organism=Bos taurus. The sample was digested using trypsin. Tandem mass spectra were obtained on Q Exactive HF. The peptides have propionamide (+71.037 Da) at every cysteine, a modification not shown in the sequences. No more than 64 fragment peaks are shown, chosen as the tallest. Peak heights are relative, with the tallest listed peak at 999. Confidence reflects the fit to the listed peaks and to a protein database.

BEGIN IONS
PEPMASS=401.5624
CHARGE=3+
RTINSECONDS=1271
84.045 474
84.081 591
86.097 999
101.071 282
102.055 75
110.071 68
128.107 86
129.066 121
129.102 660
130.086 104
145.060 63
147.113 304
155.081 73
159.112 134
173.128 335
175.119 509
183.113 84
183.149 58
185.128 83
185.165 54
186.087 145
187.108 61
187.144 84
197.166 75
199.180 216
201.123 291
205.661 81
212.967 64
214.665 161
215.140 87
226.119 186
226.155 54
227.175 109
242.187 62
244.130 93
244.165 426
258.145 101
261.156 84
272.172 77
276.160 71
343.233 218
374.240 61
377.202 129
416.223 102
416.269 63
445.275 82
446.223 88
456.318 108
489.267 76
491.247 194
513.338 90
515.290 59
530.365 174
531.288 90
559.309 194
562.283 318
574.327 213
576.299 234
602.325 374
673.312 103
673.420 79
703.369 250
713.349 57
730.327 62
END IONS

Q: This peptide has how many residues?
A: Residues: 11.

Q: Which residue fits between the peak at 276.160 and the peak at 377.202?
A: The separation is 101.042, consistent with threonine (T) at residue mass 101.048.

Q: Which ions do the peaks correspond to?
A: 84.045 = Imm-E-H2O, 84.081 = Imm-K-NH3, 86.097 = Imm-L/I, 101.071 = Imm-Q, 102.055 = Imm-E, 129.102 = y1-H2O, 130.086 = y1-NH3, 147.113 = y1, 242.187 = b2, 258.145 = y2-H2O, 276.160 = y2, 343.233 = b3, 377.202 = y3, 456.318 = b4, 491.247 = y4, 513.338 = b5, 562.283 = y5, 673.312 = y6-NH3, 730.327 = y7-NH3

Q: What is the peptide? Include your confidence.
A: {"KITIGQANTEK": 0.99}

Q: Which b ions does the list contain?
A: b2, b3, b4 and b5.

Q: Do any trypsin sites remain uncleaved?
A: 1 missed: after K1.